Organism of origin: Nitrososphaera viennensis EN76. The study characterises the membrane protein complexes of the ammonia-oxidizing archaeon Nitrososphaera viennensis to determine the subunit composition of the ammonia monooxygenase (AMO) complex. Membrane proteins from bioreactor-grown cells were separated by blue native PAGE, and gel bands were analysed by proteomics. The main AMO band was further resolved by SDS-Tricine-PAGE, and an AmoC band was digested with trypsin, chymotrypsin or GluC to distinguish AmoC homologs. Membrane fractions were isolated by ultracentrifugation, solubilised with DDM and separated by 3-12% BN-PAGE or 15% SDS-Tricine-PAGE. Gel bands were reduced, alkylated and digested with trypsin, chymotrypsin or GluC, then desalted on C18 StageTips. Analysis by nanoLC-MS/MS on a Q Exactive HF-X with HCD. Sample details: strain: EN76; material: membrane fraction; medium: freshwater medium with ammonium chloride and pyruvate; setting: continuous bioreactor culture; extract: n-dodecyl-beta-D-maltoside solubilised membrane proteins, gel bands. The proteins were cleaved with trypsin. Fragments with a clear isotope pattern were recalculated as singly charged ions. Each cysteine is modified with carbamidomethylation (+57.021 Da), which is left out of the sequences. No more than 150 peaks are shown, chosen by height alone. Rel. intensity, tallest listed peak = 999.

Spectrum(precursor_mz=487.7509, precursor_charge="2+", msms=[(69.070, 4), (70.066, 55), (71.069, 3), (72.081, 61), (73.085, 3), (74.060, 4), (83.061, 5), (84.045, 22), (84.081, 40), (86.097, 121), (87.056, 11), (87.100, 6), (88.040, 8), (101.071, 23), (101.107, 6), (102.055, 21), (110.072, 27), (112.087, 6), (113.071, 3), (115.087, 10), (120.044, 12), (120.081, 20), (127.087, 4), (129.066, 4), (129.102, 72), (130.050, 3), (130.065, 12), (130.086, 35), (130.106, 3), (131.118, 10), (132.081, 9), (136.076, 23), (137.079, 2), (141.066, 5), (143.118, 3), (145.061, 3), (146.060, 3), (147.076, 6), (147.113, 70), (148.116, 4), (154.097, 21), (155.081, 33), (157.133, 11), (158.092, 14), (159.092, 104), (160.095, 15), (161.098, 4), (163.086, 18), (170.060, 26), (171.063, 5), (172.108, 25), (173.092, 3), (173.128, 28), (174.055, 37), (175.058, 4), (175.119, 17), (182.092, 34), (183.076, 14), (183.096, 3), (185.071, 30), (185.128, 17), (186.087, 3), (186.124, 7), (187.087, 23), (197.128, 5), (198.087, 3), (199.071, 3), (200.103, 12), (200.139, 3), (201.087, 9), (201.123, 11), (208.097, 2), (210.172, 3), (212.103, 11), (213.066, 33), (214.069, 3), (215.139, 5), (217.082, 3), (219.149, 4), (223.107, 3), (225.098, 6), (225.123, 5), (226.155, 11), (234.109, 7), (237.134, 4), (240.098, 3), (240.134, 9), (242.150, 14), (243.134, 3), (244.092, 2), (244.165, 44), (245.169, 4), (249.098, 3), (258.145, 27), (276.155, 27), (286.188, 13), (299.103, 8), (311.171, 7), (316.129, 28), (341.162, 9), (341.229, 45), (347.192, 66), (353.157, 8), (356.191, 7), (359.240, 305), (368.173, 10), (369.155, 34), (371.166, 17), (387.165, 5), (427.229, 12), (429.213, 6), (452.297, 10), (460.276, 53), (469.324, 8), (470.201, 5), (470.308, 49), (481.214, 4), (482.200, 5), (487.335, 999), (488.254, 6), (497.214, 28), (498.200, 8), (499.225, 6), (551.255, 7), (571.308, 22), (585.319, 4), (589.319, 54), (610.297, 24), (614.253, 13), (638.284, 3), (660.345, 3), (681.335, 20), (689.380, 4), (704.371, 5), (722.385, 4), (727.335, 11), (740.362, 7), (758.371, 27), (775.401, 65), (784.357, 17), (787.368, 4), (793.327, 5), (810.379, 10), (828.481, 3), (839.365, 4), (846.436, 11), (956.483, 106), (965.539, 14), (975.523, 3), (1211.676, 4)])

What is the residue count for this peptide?
Peptide length = 8 residues.

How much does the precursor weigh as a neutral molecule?
973.487 Da, calculated as (m/z − 1.00728) × 2.

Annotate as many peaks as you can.
ion	m/z
y1	147.11
y2	276.16
y3	347.19
y4	460.28
y5	589.32
y6	775.40
y7	846.44
b2	200.10
y1-H2O	129.10
y1-NH3	130.09
y2-H2O	258.15
y5-H2O	571.31
y6-NH3	758.37
b2-H2O	182.09
b2-NH3	183.08
b3-H2O	368.17
b3-NH3	369.16
b4-H2O	497.21
b4-NH3	498.20
b5-H2O	610.30
b6-H2O	681.34
b7-H2O	810.38
a1	101.07
a2	172.11
int. AWE	387.17
int. WEI	429.21
immonium E-H2O	84.05
immonium K-NH3	84.08
immonium L/I	86.10
immonium K	101.11
immonium E	102.06
immonium W	159.09
immonium L/I isotope	87.10
y1 isotope	148.12
immonium W isotope	160.10
immonium W 2nd isotope	161.10
b2-H2O isotope	183.10

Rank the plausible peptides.
1. QAWEIAEK, very strong, 99%

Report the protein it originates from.
Blue (type 1) copper domain-containing protein (NVIE_024190, A0A060HJE2), residues 80 to 87.